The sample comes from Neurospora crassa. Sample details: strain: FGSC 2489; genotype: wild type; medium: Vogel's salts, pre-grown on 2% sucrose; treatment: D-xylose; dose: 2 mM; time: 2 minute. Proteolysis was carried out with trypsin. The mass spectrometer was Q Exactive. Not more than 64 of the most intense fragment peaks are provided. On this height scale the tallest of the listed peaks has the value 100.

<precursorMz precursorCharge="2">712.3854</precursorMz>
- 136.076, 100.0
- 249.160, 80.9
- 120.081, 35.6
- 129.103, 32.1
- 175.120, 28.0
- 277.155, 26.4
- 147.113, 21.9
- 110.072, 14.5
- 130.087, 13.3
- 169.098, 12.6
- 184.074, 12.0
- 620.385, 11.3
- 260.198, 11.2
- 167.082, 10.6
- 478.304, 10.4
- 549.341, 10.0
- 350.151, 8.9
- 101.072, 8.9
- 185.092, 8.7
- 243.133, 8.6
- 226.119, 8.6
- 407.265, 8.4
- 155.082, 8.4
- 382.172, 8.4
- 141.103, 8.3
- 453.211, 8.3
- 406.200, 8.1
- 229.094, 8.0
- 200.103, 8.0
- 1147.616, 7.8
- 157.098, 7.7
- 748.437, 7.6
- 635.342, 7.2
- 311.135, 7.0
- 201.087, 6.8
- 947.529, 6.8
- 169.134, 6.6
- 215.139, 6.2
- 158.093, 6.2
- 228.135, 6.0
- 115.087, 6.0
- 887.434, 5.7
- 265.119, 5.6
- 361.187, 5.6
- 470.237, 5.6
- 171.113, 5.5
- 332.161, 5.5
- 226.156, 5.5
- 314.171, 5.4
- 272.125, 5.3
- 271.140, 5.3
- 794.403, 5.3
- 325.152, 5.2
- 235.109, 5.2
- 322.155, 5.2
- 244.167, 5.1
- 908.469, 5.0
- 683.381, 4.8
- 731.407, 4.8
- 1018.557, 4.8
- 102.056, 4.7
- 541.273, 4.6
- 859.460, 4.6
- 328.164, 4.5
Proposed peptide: YLEAAQQAAAFIK, confident, 99%
Theoretical neutral mass: 1422.7507 Da
Bond coverage: 10 of 12
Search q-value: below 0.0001
Protein match: DUF255 domain-containing protein (NCU09980, Q7S094)
Organism: Neurospora crassa
Observed mass: 1422.756 Da
Residues the ladder does not order: Y1-L2, A5-Q6
Fragment assignments: 136.076 = immonium Y | 249.160 = a2 | 120.081 = immonium F | 129.103 = y1-H2O | 277.155 = b2 | 147.113 = y1 | 130.087 = y1-NH3 | 620.385 = y6 | 260.198 = y2 | 478.304 = y4 | 549.341 = y5 | 101.072 = immonium Q | 243.133 = internal LE | 407.265 = y3 | 406.200 = b3 | 200.103 = internal AQ | 1147.616 = y11 | 748.437 = y7 | 201.087 = internal EA | 947.529 = y9 | 215.139 = internal LE-CO | 361.187 = internal AAAF | 314.171 = internal LEA | 272.125 = internal EAA | 271.140 = internal AAQ | 731.407 = y7-NH3 | 102.056 = immonium E | 859.460 = y8-NH3 | 328.164 = internal AQQ